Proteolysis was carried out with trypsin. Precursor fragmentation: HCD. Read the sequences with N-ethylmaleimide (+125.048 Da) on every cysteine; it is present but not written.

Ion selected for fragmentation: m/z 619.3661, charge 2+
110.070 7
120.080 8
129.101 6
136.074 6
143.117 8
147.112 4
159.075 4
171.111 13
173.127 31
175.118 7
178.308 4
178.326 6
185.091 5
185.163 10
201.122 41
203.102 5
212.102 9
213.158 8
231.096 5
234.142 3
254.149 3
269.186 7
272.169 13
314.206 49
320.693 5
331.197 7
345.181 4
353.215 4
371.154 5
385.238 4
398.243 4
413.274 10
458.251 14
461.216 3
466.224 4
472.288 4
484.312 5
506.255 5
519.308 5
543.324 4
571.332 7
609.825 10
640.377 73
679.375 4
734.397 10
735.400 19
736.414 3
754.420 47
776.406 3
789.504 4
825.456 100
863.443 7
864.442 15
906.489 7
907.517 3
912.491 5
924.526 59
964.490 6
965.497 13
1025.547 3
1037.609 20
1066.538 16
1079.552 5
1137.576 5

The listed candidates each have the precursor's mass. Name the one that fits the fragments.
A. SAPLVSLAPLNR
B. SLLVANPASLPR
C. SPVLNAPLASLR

Select B (SLLVANPASLPR). b and y ions that find a matching peak: 2 for A, 15 for B and 3 for C.

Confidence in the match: high
Ions assigned: y1 = 175.118; y2 = 272.169; y4 = 472.288; y5 = 543.324; y6 = 640.377; y6^2+ = 320.693; y7 = 754.420; y8 = 825.456; y9 = 924.526; y10 = 1037.609; y10^2+ = 519.308; b2 = 201.122; b3 = 314.206; b4 = 413.274; b5 = 484.312; y7-H2O = 736.414; a2 = 173.127; internal VA-CO = 143.117; internal AS = 159.075; internal VA = 171.111; internal LV-CO = 185.163; internal NP = 212.102; internal LV = 213.158